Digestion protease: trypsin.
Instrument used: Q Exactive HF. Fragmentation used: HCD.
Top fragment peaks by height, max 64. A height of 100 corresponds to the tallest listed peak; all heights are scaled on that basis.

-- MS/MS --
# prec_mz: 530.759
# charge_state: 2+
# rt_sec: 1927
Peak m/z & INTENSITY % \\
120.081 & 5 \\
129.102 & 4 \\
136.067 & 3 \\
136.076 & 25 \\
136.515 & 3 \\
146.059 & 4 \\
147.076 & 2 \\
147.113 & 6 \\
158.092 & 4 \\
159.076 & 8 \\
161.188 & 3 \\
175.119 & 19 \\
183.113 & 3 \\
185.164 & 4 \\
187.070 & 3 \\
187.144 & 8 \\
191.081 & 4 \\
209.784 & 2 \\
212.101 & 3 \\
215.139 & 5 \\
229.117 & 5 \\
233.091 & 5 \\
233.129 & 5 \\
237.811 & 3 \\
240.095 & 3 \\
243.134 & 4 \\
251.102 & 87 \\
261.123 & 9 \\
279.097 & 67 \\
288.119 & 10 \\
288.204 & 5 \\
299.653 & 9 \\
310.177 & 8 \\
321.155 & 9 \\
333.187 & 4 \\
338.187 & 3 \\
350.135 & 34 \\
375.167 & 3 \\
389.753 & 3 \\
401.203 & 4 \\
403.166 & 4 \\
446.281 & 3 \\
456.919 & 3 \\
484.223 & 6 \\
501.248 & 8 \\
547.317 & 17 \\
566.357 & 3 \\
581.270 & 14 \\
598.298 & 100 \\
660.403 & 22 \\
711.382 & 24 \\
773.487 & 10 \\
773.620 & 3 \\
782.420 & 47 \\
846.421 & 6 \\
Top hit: DYALPYYR
Reliability: firm, 99%
Competing matches: none close
Formula: C51H69N11O14 | Monoisotopic mass: 1059.5025 Da | Intensity explained: 70% | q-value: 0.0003 | Observed mass: 1059.503 Da
Ions assigned:
- y1, 175.119
- y3, 501.248
- y4, 598.298
- y4^2, 299.653
- y5, 711.382
- y6, 782.420
- b2, 279.097
- b3, 350.135
- y1-NH3, 158.092
- y2-NH3, 321.155
- y3-NH3, 484.223
- y4-NH3, 581.270
- a2, 251.102
- int. PY-CO, 233.129
- int. PY, 261.123
- Y immonium, 136.076